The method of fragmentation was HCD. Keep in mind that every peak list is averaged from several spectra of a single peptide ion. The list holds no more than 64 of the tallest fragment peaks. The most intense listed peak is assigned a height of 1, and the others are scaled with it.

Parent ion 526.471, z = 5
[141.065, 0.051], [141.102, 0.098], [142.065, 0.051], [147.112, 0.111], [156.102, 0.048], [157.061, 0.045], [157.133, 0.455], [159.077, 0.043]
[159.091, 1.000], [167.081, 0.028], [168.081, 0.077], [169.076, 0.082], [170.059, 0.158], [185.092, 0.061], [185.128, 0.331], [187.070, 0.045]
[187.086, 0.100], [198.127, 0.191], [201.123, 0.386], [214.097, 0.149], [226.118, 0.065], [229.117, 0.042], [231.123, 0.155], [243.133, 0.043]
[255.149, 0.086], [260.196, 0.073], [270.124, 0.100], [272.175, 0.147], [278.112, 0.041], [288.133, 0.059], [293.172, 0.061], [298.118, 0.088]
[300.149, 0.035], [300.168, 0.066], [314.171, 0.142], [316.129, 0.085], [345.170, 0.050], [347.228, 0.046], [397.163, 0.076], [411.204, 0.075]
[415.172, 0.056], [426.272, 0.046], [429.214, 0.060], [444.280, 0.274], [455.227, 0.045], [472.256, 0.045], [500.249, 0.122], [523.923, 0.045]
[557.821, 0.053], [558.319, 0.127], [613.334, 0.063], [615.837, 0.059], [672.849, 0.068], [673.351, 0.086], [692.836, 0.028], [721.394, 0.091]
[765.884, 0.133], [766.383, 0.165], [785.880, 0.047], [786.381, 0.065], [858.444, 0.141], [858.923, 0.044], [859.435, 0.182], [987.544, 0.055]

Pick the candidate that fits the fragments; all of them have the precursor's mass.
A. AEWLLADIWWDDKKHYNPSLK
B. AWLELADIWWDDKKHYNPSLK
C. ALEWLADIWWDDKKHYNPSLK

C, which is ALEWLADIWWDDKKHYNPSLK.

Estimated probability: 99%
Matched peaks: 147.112 (y1+); 157.133 (a2+); 159.077 (AD-CO internal); 159.091 (Imm-W); 167.081 (PS-H2O internal); 185.092 (PS internal); 185.128 (b2+); 187.070 (AD internal); 201.123 (SL internal); 229.117 (DI internal); 243.133 (LE internal); 260.196 (y2+); 272.175 (WL-CO internal); 278.112 (YN internal); 288.133 (EW-CO internal); 298.118 (EW-H2O internal); 300.149 (LAD internal); 300.168 (WL internal); 314.171 (b3+); 316.129 (EW internal); 347.228 (y3+); 411.204 (LEW-H2O internal); 415.172 (HYN internal); 426.272 (y4-H2O+); 429.214 (LEW internal); 444.280 (y4+); 472.256 (a4+); 500.249 (b4+); 557.821 (y9++); 558.319 (y5+); 613.334 (b5+); 672.849 (y11++); 673.351 (y11++ isotope); 721.394 (y6+); 765.884 (y12++); 766.383 (y12++ isotope); 858.444 (y7+); 858.923 (y13++)